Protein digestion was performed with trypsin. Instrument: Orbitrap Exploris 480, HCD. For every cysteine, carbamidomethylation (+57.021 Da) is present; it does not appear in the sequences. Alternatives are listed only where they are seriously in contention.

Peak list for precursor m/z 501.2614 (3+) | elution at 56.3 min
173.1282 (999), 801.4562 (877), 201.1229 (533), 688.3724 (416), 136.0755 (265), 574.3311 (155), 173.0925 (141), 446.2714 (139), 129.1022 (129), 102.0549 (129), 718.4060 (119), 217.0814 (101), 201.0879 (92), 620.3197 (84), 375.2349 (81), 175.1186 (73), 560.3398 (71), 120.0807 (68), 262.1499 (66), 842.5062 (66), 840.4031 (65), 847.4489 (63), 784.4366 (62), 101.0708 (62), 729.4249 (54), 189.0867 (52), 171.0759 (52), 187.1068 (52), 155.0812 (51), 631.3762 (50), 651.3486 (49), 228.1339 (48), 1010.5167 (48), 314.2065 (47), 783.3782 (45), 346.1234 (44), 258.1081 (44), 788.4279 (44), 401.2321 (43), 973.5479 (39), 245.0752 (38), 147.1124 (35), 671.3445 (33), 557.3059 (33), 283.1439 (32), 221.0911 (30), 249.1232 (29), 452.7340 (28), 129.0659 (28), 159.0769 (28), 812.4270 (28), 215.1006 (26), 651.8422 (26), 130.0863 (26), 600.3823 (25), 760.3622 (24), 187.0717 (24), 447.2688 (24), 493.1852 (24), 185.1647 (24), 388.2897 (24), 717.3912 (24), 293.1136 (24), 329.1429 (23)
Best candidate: AEADAAMLETRPVK
Certainty: high
Cleavages seen: 6 of 13
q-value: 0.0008
Annotated peaks:
102.05,imm(E)
129.10,y1-H2O
130.09,y1-NH3
147.11,y1
173.09,a2
201.09,b2
600.38,y5
651.35,y12(2+)
729.42,y6
842.51,y7
973.55,y8
Apparently also in the isolation window: TVLNQALSR/2 at m/z 501.29, with y1 175.12, b2 201.12, y2 262.15, b3 314.21, y3 375.23, y4 446.27, y5 574.33, y6 688.37, y7 801.46